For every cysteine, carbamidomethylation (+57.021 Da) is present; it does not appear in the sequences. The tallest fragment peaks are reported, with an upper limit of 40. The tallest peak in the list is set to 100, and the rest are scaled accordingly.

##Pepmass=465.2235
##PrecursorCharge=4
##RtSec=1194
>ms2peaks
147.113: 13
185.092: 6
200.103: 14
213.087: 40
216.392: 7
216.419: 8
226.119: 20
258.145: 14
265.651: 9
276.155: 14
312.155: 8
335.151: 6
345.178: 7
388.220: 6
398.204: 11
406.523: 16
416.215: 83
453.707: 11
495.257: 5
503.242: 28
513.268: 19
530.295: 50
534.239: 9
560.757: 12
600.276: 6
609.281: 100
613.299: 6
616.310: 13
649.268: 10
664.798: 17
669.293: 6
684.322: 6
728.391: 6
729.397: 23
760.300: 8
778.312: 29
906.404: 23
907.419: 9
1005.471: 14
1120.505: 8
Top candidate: KTDAPQPDVKEDEEEK (confidence 0.99)
Elemental formula: C77H124N20O33 | Precursor mass error: +0.5 ppm | Share of listed intensity explained: 78% | Taxon: Bos taurus | Observed mass: 1856.865 Da
Annotation: {"147.113": "y1", "185.092": "int. PD-CO", "213.087": "int. PD", "226.119": "int. PQ", "258.145": "y2-H2O", "276.155": "y2", "312.155": "int. PDV", "345.178": "b3", "388.220": "a4", "398.204": "b4-H2O", "406.523": "y10+++", "416.215": "b4", "453.707": "y7++", "495.257": "b5-H2O", "503.242": "y8++", "513.268": "b5", "534.239": "y4", "560.757": "y9++", "600.276": "y10-H2O++", "609.281": "y10++", "649.268": "y5", "664.798": "y11-NH3++", "684.322": "int. PDVKED", "760.300": "y6-H2O", "778.312": "y6", "906.404": "y7", "1005.471": "y8", "1120.505": "y9"}

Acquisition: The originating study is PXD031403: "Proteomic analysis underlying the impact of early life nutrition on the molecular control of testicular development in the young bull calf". Source species: Bos taurus. Sample details: material: testes parenchyma. The proteins had been digested by trypsin. Fragment spectra were generated by HCD and measured on Q Exactive.